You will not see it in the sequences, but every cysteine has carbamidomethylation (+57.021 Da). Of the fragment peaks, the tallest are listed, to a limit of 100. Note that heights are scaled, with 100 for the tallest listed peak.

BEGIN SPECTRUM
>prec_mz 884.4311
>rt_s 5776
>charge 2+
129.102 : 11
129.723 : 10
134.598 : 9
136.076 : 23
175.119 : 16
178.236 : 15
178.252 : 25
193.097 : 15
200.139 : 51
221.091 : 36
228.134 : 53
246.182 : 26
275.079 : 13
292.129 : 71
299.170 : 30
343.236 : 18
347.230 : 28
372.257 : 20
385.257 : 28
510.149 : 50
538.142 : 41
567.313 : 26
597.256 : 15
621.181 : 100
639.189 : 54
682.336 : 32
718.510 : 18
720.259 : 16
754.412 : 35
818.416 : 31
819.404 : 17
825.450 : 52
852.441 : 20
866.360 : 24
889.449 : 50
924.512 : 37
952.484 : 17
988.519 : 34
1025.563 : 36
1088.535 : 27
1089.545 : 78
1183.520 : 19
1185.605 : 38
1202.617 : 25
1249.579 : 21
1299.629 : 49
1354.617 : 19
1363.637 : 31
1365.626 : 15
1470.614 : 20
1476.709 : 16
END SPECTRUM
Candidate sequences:
1) GYALNCTVASQAM[+15.9949]PLR (0.99)
Monoisotopic mass: 1766.8444 Da | Precursor error: +1.8 ppm | Explained intensity: 36% | Backbone bonds with an ion: 9 of 15 | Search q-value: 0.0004 | From protein: T-complex protein 1 subunit alpha (cct-1, P41988) | Taxon: Caenorhabditis elegans | Measured neutral mass: 1766.848 Da | Order taken from the database: G1-Y2, C6-T7, S10-M13, P14-L15
Explained peaks: immonium Y (136.076), y1+ (175.119), a2+ (193.097), b2+ (221.091), b3+ (292.129), ALN internal (299.170), y3+ (385.257), y12++ (682.336), y7+ (818.416), y8-CH4SO+ (825.450), y8+ (889.449), y9+ (988.519), y10-CH4SO+ (1025.563), y11-CH4SO+ (1185.605), y11+ (1249.579), y12+ (1363.637), y13+ (1476.709)

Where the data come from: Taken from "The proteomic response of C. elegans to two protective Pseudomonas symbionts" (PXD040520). The sample under study is from Caenorhabditis elegans. Sample details: material: whole body; genotype: wild type; treatment: Pseudomonas lurida MYb11; time: 12 h post L4 (young adult); medium: peptone-free medium plates. Proteolytic enzyme: trypsin. Which instrument and fragmentation? Orbitrap Fusion Lumos and HCD.